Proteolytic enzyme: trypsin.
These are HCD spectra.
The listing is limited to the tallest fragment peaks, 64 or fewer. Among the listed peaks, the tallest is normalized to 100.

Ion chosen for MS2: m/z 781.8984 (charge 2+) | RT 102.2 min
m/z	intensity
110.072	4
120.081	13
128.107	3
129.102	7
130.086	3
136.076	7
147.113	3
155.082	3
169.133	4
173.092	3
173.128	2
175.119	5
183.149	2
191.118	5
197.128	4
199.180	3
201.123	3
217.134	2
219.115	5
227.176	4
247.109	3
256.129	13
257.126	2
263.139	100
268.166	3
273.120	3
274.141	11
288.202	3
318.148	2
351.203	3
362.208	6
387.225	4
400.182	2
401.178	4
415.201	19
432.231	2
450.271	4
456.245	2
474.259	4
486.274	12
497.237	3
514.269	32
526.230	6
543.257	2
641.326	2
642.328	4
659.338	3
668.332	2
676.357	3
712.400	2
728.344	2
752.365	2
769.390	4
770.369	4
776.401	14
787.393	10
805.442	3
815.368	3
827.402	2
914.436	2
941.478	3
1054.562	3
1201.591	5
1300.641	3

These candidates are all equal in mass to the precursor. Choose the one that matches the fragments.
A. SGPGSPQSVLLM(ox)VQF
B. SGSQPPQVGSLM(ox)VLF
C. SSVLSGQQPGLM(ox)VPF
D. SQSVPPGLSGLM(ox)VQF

SSVLSGQQPGLM(ox)VPF (C).

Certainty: very high, 98%
What each peak is: 263.139 (y2 +PF) | 362.208 (y3 +V) | 776.401 (y7) | 274.141 (b3 +SSV) | 387.225 (b4 +L) | 474.259 (b5 +S) | 659.338 (b7 +GQ) | 787.393 (b8 +Q) | 941.478 (b10 +PG) | 1054.562 (b11 +L) | 1201.591 (b12 +M(ox)) | 1300.641 (b13 +V) | 712.400 (y7-CH4SO) | 256.129 (b3-H2O) | 456.245 (b5-H2O) | 641.326 (b7-H2O) | 769.390 (b8-H2O) | 770.369 (b8-NH3) | 155.082 (int(PG)) | 169.133 (int(VP-CO)) | 173.128 (int(LS-CO)) | 197.128 (int(VP)) | 201.123 (int(LS)) | 257.126 (int(QQ)) | 268.166 (int(PGL)) | 273.120 (int(SGQ)) | 318.148 (int(GLM(ox))) | 401.178 (int(SGQQ)) | 415.201 (int(PGLM(ox))) | 514.269 (int(PGLM(ox)V)) | 120.081 (Imm-F)